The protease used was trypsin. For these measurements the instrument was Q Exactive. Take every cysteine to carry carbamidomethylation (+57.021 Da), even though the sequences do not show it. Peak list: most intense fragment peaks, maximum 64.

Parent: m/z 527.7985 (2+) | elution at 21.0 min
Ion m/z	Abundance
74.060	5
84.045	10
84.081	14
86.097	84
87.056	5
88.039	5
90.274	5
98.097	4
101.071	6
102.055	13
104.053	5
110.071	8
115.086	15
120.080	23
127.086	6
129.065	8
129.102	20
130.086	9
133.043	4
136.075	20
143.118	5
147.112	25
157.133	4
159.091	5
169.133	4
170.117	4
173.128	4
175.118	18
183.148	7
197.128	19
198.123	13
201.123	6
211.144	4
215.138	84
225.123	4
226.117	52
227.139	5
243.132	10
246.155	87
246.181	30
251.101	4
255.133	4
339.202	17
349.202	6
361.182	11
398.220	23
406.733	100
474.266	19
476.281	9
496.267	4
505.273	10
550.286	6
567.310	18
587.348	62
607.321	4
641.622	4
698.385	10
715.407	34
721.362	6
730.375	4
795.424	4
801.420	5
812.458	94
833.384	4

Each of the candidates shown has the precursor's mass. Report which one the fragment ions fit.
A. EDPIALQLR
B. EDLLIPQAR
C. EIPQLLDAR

Best fit: C
Matched b and y ion counts: 1 for A, 2 for B and 9 for C.

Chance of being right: 99%
Assigned peaks:
- immonium E-18, 84.045
- immonium L/I, 86.097
- immonium D, 88.039
- immonium Q, 101.071
- a1, 102.055
- y1, 175.118
- int. IP-28, 183.148
- int. PQ-28, 198.123
- int. IP, 211.144
- a2, 215.138
- b2-18, 225.123
- int. PQ, 226.117
- b2, 243.132
- y2, 246.155
- int. IPQ, 339.202
- y6-18^2, 349.202
- y3, 361.182
- y7-17^2, 398.220
- y7^2, 406.733
- y4, 474.266
- int. PQLLD, 567.310
- y5, 587.348
- y6-17, 698.385
- y6, 715.407
- y7, 812.458